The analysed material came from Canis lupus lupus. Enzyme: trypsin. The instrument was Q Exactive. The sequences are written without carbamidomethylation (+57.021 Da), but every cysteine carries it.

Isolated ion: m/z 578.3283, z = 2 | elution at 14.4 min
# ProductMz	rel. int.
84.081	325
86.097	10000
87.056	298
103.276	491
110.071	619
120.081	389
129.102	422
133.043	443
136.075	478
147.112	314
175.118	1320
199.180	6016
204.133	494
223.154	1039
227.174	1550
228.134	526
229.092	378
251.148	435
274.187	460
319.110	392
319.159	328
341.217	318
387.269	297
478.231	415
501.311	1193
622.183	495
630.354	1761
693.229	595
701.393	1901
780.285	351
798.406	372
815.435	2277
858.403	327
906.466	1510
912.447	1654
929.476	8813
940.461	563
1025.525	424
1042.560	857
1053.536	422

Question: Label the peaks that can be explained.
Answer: L/I immonium (86.097) | y(8) (929.476) | a(2) (199.180) | y(7) (815.435) | y(6) (701.393) | y(5) (630.354) | y(8)-NH3 (912.447) | b(2) (227.174) | y(1) (175.118) | y(4) (501.311) | y(9) (1042.560) | IN internal (228.134) | y(2) (274.187) | y(9)-NH3 (1025.525) | NN internal (229.092) | y(7)-NH3 (798.406) | b(3) (341.217) | N immonium (87.056) | y(3) (387.269)

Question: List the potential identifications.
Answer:
- IINNAENLVR	firm, 99%